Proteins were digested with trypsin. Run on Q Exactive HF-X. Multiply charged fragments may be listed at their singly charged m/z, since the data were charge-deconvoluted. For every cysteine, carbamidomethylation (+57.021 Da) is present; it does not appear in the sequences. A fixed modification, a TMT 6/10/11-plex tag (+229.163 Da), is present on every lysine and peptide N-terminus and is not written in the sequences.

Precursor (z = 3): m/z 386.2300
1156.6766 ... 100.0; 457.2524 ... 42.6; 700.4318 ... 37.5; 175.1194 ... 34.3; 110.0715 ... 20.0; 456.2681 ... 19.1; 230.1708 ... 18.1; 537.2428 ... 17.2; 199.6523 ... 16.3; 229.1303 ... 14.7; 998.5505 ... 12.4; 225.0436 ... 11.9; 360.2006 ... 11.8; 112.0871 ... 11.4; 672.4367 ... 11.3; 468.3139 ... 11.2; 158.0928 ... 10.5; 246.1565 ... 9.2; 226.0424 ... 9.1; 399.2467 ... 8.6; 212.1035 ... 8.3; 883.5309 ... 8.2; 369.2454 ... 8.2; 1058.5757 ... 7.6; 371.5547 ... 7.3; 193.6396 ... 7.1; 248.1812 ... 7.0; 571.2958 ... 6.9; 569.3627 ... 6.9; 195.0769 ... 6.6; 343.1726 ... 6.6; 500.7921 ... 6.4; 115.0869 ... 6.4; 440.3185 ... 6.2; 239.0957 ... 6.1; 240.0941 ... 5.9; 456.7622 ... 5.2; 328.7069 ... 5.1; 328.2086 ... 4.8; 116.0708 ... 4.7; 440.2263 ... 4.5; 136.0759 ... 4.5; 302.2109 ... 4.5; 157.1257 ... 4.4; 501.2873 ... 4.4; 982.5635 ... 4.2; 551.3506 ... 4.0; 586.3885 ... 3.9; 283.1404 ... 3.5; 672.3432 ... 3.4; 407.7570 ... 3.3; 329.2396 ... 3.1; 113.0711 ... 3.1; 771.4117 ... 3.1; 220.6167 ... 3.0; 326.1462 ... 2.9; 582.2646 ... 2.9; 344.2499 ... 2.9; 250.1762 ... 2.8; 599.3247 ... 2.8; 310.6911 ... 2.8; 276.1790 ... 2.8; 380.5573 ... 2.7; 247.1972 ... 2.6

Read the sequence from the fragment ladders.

The 3+ precursor ion, m/z 386.2300, has neutral mass 1155.668 Da.

y ladder from the C-terminus, baseline water + proton = 19.018:
y1 175.1194: +156.1016 = R
y2 246.1565: +71.0371 = A
y3 360.2006: +114.0441 = N
y4 457.2524: +97.0518 = P
y5 571.2958: +114.0434 = N
y6 672.3432: +101.0474 = T
y7 771.4117: +99.0685 = V
Spacing between the final y ion and MH+: 385.26 = R with the terminal +229.16

In the b series, reading runs from the N-terminus and begins at a proton (1.007):
b(n) 586.3885: +585.3812 = a gap of unknown composition
b(n) 700.4318: +114.0433 = N
b(n) 982.5635: +282.1317 = a gap of unknown composition
What remains between the final b ion and the whole peptide (MH+, less water)? 156.10 = R

The matching peptide is RVTNPNAR; 1155.668 Da is its calculated mass.

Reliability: 0.99
Fragment assignments: 175.1194 y(1), 246.1565 y(2), 360.2006 y(3), 457.2524 y(4), 229.1303 y(4)++, 571.2958 y(5), 672.3432 y(6), 771.4117 y(7), 193.6396 b(1)++, 586.3885 b(3), 700.4318 b(4), 399.2467 b(5)++, 456.2681 b(6)++, 982.5635 b(7), 158.0928 y(1)-NH3, 343.1726 y(3)-NH3, 440.2263 y(4)-NH3, 220.6167 y(4)-NH3++, 468.3139 b(2)-NH3, 569.3627 b(3)-NH3, 672.4367 a(4), 380.5573 prec-NH3+++, 1156.6766 prec, 283.1404 internal PNA, 326.1462 internal NPN, 112.0871 imm. R-NH3, 230.1708 intact tag